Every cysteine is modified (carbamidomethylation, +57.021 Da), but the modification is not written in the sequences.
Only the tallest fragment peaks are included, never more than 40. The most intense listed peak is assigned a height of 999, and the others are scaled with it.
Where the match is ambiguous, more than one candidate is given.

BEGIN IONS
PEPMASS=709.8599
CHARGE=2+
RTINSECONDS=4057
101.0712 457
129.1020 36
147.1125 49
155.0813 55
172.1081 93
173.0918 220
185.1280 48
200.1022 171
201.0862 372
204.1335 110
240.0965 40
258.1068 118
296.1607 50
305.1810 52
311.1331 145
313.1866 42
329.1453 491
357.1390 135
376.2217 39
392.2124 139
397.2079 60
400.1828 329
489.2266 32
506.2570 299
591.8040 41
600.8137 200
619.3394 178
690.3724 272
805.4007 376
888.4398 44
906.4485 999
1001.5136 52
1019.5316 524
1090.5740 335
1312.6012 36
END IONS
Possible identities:
- AEQALTDALNSTGK, 99%
Chemical formula: C58H99N17O24 | Precursor mass error: +0.3 ppm | Bonds covered: 12 of 13 | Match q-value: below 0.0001 | Species: Chlamydomonas reinhardtii | Residues whose order the peaks leave open: A1-E2
What each peak is: y9 at 906.4485, y10 at 1019.5316, b3 at 329.1453, Q immonium at 101.0712, y8 at 805.4007, b2 at 201.0862, y11 at 1090.5740, b4 at 400.1828, y5 at 506.2570, y7 at 690.3724, a2 at 173.0918, y12-H2O(2+) at 600.8137, y6 at 619.3394, internal-QA at 200.1022, b3-H2O at 311.1331, y4 at 392.2124, internal-EQ at 258.1068, y2 at 204.1335, internal-QA-CO at 172.1081, y3 at 305.1810, y10-H2O at 1001.5136, y1 at 147.1125, internal-AL at 185.1280, y9-H2O at 888.4398, internal-QAL at 313.1866, internal-EQ-H2O at 240.0965, y1-H2O at 129.1020, y5-NH3 at 489.2266

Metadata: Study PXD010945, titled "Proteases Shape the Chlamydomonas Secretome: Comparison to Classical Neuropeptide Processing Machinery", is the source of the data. organism=Chlamydomonas reinhardtii. Recorded for this sample: material: soluble secretome of mating gametes; extract: SDS-PAGE gel slice, tryptic digest. Proteins were digested with trypsin. Instrument of acquisition: Orbitrap Fusion.